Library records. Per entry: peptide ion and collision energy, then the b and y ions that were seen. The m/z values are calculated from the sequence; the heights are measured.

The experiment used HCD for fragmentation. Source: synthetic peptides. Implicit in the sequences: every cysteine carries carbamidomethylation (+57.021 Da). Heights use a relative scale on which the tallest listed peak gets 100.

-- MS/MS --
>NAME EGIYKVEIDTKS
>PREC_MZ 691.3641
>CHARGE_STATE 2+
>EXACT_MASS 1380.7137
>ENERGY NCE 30
peak,m/z (Th),Height,Ion
1,106.050,2,y1
2,187.071,38,b2
3,234.145,59,y2
4,300.155,60,b3
5,335.193,100,y3
6,450.219,24,y4
7,460.258,5,y8++
8,463.219,13,b4
9,524.271,2,b9++
10,541.790,22,y9++
11,563.304,18,y5
12,574.795,2,b10++
13,591.314,10,b5
14,598.332,7,y10++
15,626.843,19,y11++
16,638.843,10,b11++
17,690.382,41,b6
18,692.346,26,y6
19,791.415,42,y7
20,819.425,27,b7
21,919.509,31,y8
22,932.509,21,b8
23,1047.536,52,b9
24,1082.573,33,y9
25,1148.583,22,b10
26,1195.657,2,y10

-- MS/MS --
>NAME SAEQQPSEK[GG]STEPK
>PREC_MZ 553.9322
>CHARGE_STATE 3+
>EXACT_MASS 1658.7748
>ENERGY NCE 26
peak,m/z (Th),Height,Ion
1,147.113,2,y1
2,159.076,56,b2
3,244.166,30,y2
4,288.119,15,b3
5,402.217,6,y6++
6,416.178,8,b4
7,466.738,2,y7++
8,474.256,4,y4
9,510.254,5,y8++
10,544.236,15,b5
11,558.780,100,y9++
12,561.288,16,y5
13,622.810,15,y10++
14,686.839,25,y11++
15,751.360,75,y12++
16,786.879,17,y13++
17,803.426,9,y6
18,932.468,5,y7
19,1019.500,3,y8
20,1116.553,35,y9
21,1244.612,3,y10

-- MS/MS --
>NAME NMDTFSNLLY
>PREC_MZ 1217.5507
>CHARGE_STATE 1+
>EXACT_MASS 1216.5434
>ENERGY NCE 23
peak,m/z (Th),Height,Ion
1,361.118,1,b3
2,462.165,5,b4
3,522.292,1,y4
4,609.234,7,b5
5,609.324,3,y5
6,696.266,9,b6
7,756.393,4,y6
8,810.309,12,b7
9,857.440,3,y7
10,923.393,100,b8
11,972.467,2,y8
12,1036.477,65,b9

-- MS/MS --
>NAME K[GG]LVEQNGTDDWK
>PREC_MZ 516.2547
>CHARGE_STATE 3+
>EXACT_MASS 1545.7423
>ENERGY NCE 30
peak,m/z (Th),Height,Ion
1,147.113,43,y1
2,292.674,6,b4++
3,332.650,6,y5++
4,333.192,95,y2
5,356.229,78,b2
6,356.703,4,b5++
7,413.725,5,b6++
8,442.235,5,b7++
9,448.219,28,y3
10,455.298,100,b3
11,563.246,61,y4
12,584.340,56,b4
13,664.294,44,y5
14,712.399,44,b5
15,721.315,84,y6
16,835.358,41,y7
17,883.463,4,b7
18,963.417,6,y8

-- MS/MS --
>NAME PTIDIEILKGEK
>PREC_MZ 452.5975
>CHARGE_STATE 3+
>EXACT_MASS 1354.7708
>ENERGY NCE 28
peak,m/z (Th),Height,Ion
1,147.113,16,y1
2,199.108,37,b2
3,231.140,3,y4++
4,276.155,2,y2
5,287.682,11,y5++
6,312.192,5,b3
7,333.177,36,y3
8,344.224,23,y6++
9,408.745,7,y7++
10,427.219,52,b4
11,461.272,40,y4
12,465.287,37,y8++
13,512.308,10,b9++
14,522.800,54,y9++
15,540.303,28,b5
16,540.819,3,b10++
17,574.356,69,y5
18,579.342,99,y10++
19,605.340,9,b11++
20,629.866,100,y11++
21,669.345,42,b6
22,687.440,51,y6
23,782.429,14,b7
24,816.483,42,y7
25,895.513,2,b8
26,929.567,17,y8
27,1044.594,55,y9

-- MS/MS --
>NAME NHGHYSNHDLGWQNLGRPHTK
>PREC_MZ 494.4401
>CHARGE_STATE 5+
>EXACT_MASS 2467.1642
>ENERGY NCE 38
peak,m/z (Th),Height,Ion
1,147.113,59,y1
2,223.598,15,b4++
3,248.160,42,y2
4,252.109,100,b2
5,309.131,23,b3
6,316.467,9,b8+++
7,348.201,9,y6++
8,348.646,13,b6++
9,354.809,27,b9+++
10,404.743,17,y7++
11,405.668,11,b7++
12,446.189,31,b4
13,461.764,18,y8++
14,474.197,26,b8++
15,482.272,29,y4
16,531.710,68,b9++
17,588.253,10,b10++
18,609.253,10,b5
19,616.763,16,b11++
20,618.833,8,y10++
21,695.395,78,y6
22,696.285,12,b6
23,761.400,8,y13++
24,808.479,25,y7
25,810.328,19,b7
26,922.522,38,y8
27,1050.580,13,y9

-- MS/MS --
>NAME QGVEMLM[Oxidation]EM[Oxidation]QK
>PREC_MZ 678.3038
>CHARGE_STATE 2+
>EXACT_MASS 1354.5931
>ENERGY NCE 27
peak,m/z (Th),Height,Ion
1,147.113,33,y1
2,186.087,33,b2
3,275.171,13,y2
4,285.156,63,b3
5,406.188,9,y6++
6,414.198,11,b4
7,422.207,20,y3
8,471.708,13,y7++
9,536.230,9,y8++
10,545.239,9,b5
11,551.249,46,y4
12,585.764,9,y9++
13,658.323,4,b6
14,698.285,89,y5
15,811.369,100,y6
16,942.409,70,y7
17,1071.452,72,y8
18,1170.520,11,y9
19,1227.542,13,y10

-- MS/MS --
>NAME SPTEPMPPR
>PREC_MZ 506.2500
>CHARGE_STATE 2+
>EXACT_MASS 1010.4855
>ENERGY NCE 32
peak,m/z (Th),Height,Ion
1,175.119,3,y1
2,185.092,14,b2
3,272.172,2,y2
4,286.140,6,b3
5,299.163,13,y5++
6,369.224,17,y3
7,415.182,9,b4
8,462.734,9,y8++
9,500.265,5,y4
10,597.318,100,y5
11,726.360,13,y6
12,827.408,22,y7

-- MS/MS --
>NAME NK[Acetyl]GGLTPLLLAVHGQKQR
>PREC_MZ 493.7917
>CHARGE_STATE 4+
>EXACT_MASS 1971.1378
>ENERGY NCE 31
peak,m/z (Th),Height,Ion
1,175.119,8,y1
2,285.156,24,b2
3,355.695,5,b7++
4,377.209,25,y6++
5,426.744,18,y7++
6,453.945,25,y12+++
7,462.262,38,y8++
8,512.283,16,b5
9,518.804,78,y9++
10,575.346,100,y10++
11,613.330,19,b6
12,616.353,33,y5
13,631.888,30,y11++
14,680.415,50,y12++
15,753.411,28,y6
16,852.480,5,y7
17,923.517,8,y8

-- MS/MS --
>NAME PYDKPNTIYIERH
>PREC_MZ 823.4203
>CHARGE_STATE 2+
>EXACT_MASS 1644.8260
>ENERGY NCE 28
peak,m/z (Th),Height,Ion
1,156.077,44,y1
2,261.123,14,b2
3,312.178,7,y2
4,376.150,34,b3
5,441.220,5,y3
6,504.245,34,b4
7,554.305,4,y4
8,571.801,5,y9++
9,635.849,28,y10++
10,693.362,18,y11++
11,715.341,3,b6
12,717.368,14,y5
13,745.886,20,b12++
14,774.894,16,y12++
15,830.452,3,y6
16,929.473,4,b8
17,1045.542,5,y8
18,1142.595,100,y9
19,1270.690,3,y10
20,1385.717,6,y11
21,1490.764,25,b12

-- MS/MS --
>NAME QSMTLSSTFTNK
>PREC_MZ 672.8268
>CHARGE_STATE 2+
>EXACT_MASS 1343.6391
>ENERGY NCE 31
peak,m/z (Th),Height,Ion
1,147.113,12,y1
2,216.098,19,b2
3,261.156,18,y2
4,347.138,7,b3
5,362.203,20,y3
6,448.186,4,b4
7,509.272,14,y4
8,610.320,13,y5
9,697.352,29,y6
10,784.384,100,y7
11,897.468,44,y8
12,998.515,40,y9
13,1129.556,26,y10
14,1198.541,1,b11
15,1216.588,12,y11

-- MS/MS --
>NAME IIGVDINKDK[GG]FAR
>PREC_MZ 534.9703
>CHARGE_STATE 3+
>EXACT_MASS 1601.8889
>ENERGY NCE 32
peak,m/z (Th),Height,Ion
1,175.119,4,y1
2,227.175,8,b2
3,246.156,2,y2
4,284.197,3,b3
5,393.224,3,y3
6,439.746,2,y6++
7,496.767,9,y7++
8,553.309,12,y8++
9,610.823,22,y9++
10,635.362,9,y4
11,660.357,8,y10++
12,688.868,100,y11++
13,745.410,24,y12++
14,750.389,14,y5
15,878.484,9,y6
16,992.527,20,y7
17,1105.611,3,y8
18,1220.638,5,y9

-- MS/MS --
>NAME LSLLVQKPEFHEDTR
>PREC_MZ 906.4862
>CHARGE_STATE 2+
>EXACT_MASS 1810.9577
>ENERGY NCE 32
peak,m/z (Th),Height,Ion
1,175.119,6,y1
2,201.123,8,b2
3,276.167,57,y2
4,314.207,34,b3
5,391.194,6,y3
6,427.292,21,b4
7,515.733,2,y8++
8,520.236,3,y4
9,526.360,9,b5
10,579.781,5,y9++
11,643.810,3,y10++
12,654.419,3,b6
13,657.295,5,y5
14,693.344,6,y11++
15,749.886,5,y12++
16,782.513,2,b7
17,804.363,8,y6
18,806.428,4,y13++
19,849.944,4,y14++
20,933.406,3,y7
21,1030.459,100,y8
22,1155.677,1,b10
23,1158.554,26,y9
24,1286.612,27,y10
25,1385.681,15,y11
26,1498.765,3,y12
27,1536.806,6,b13